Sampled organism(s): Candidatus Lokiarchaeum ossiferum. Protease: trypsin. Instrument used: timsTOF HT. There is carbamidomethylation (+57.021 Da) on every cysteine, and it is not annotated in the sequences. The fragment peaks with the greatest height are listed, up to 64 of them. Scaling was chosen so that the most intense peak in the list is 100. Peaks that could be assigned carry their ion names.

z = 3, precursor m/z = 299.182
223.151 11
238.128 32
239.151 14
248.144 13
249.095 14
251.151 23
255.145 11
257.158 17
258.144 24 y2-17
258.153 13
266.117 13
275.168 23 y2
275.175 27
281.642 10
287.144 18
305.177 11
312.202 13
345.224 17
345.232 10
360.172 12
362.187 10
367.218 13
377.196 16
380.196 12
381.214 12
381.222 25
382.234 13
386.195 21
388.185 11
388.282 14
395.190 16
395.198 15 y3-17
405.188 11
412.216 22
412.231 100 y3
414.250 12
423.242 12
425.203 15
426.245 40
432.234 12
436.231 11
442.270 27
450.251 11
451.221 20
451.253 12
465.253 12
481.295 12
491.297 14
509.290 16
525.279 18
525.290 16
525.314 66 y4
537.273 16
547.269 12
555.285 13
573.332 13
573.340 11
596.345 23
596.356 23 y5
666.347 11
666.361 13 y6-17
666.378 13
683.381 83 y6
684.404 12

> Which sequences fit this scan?
LVSALHQK - 98%

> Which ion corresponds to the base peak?
m/z 412.231 is due to y3, that is, the last 3 residues (HQK), charge 1+.

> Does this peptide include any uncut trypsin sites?
The peptide contains none.